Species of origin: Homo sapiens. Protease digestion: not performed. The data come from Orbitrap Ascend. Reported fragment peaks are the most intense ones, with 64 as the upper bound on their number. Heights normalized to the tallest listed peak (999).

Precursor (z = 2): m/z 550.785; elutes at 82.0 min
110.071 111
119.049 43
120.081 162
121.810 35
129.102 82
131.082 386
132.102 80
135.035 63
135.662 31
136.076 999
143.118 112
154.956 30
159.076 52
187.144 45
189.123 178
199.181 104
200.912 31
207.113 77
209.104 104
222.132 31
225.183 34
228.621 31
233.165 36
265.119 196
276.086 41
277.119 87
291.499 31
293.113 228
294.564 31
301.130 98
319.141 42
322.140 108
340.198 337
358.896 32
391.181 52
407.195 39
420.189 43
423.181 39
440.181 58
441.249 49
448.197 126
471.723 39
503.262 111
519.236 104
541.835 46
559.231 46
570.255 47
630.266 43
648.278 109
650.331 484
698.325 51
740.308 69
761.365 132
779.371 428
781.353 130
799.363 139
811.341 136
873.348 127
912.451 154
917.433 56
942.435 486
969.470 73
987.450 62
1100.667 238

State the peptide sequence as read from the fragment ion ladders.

The precursor ion at m/z 550.785 carries charge 2+, so its neutral mass is 1099.555 Da.

b series, N-terminal end first, starting from the mass of a proton (1.007):
b? 407.195: +406.188 = a stretch of undetermined residues
b? 570.255: +163.060 = Y
b? 698.325: +128.070 = Q
b? 799.363: +101.038 = T
b? 912.451: +113.088 = L/I
b? 969.470: +57.019 = G
Last b ion to whole peptide (MH+, less water): 113.08 = L/I

These singly charged ions give only part of the sequence: <406.188>YQTLGL. Leu and Ile weigh the same, so both are written L.

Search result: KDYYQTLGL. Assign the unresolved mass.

406.188: KDY, 406.185 by calculation
Total: 1099.555 Da calculated, 1099.555 Da from the precursor.

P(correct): 99%
Annotation:
m/z 132.10: y1
m/z 136.08: immonium Y
m/z 189.12: y2
m/z 277.12: b4-NH3^2+
m/z 391.18: b6-H2O^2+
m/z 407.20: b3
m/z 570.26: b4
m/z 698.33: b5
m/z 781.35: b6-H2O
m/z 799.36: b6
m/z 912.45: b7
m/z 969.47: b8